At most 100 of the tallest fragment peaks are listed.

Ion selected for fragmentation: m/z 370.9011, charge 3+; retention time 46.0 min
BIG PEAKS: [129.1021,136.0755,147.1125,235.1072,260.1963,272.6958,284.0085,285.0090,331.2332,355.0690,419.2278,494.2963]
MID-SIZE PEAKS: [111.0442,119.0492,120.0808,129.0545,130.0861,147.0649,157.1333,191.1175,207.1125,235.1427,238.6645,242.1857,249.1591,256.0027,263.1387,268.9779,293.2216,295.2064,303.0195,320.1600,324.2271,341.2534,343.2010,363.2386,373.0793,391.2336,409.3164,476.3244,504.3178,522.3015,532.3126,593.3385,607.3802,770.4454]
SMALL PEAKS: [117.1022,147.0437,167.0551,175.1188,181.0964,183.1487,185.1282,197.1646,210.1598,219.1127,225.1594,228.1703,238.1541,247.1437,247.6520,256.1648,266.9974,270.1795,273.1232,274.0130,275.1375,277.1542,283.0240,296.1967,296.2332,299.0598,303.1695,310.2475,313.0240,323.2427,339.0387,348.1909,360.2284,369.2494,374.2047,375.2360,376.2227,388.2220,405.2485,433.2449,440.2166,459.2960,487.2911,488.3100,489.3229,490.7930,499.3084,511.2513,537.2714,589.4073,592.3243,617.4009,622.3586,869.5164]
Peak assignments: y1-H2O 129.1021; y1-NH3 130.0861; imm. Y 136.0755; y1 147.1125; b2-NH3 225.1594; b2 242.1857; y4++ 247.6520; y2 260.1963; b3-H2O 323.2427; b3-NH3 324.2271; y3 331.2332; b3 341.2534; int(IYA) 348.1909; int(VYI) 376.2227; int(KVY) 391.2336; int(YIY) 440.2166; a4 476.3244; b4-NH3 487.2911; y8-NH3++ 490.7930; y4 494.2963; y8++ 499.3084; b4 504.3178; int(YIYA) 511.2513; a5 589.4073; y5 607.3802; b5 617.4009; y6 770.4454; y7 869.5164
Call: IKVYIYALK, probability 99%
Mods: none
Precursor mass error: -3.1 ppm
Intensity explained: 40%
Bonds covered: 8 of 8
From protein: Exostosin-2 (EXT2, Q93063)
Organism: Homo sapiens
Precursor neutral mass: 1109.681 Da
Residues the ladder does not order: none

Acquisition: Sample: Homo sapiens. Proteins were proteolysed with trypsin. Fragmented by HCD.